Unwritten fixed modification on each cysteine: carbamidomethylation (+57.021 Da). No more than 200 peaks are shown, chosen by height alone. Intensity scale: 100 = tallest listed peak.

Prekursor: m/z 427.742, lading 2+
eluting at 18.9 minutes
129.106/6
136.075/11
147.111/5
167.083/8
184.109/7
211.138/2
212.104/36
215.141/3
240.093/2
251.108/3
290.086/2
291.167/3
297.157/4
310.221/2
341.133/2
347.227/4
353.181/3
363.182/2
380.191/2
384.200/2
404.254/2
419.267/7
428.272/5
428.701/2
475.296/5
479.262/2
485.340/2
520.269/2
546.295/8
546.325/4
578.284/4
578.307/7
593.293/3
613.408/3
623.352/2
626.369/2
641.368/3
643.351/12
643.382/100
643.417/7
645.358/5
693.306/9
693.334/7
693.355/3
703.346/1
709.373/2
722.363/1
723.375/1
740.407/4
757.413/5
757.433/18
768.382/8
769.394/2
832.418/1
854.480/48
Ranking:
1) PNPAQSLK: 99%
Monoisotopic mass: 853.4658 Da | Share of listed intensity explained: 43% | Bond coverage: 6 of 7 | Protein: Sperm acrosome developmental regulator (SPACDR, H2QV28) | Species: Pan troglodytes | Measured neutral mass: 853.469 Da | Order not shown by the fragments: S6-L7
Matched peaks: 643.382 = y6 | 212.104 = b2 | 184.109 = a2 | 147.111 = y1 | 757.413 = y7 | 475.296 = y4 | 347.227 = y3 | 297.157 = int PAQ | 740.407 = y7-NH3 | 546.325 = y5 | 380.191 = b4

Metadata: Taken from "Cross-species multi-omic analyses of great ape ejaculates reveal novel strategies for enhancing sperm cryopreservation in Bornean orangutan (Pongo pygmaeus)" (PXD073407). The study's record names Pan troglodytes and Pongo pygmaeus. Recorded for this sample: material: sperm cells. The protein sample was treated with trypsin for digestion. The mass spectrometer used for acquisition was Orbitrap Fusion.